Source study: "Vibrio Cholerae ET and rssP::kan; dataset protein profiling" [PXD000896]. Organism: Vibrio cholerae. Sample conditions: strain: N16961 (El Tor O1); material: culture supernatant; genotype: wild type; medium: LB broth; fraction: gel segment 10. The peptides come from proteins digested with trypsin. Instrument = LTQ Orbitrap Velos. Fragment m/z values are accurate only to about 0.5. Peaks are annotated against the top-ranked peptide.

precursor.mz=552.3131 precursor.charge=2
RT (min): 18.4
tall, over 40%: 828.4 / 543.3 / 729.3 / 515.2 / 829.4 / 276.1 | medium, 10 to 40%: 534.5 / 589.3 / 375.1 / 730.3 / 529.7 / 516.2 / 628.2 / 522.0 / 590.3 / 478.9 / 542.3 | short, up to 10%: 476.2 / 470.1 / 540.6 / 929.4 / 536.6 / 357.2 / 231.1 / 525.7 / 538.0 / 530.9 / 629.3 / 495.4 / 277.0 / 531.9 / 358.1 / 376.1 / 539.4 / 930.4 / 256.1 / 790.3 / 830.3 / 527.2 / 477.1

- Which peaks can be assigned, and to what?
  y4 = 515.2; y5 +L = 628.2; y6 +T = 729.3; y7 +V = 828.4; y8++ +K = 478.9; b2 +FK = 276.1; b3 +V = 375.1; b4 +T = 476.2; b5 +L = 589.3; b8 +PQD = 929.4; b3-H2O = 357.2; prec-H2O++ = 543.3; b3 M+1 = 376.1; b4 M+1 = 477.1; y4 M+1 = 516.2; b5 M+1 = 590.3; y5 M+1 = 629.3; y6 M+1 = 730.3; y7 M+1 = 829.4; b8 M+1 = 930.4

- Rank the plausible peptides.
  - FKVTLPQDR	99%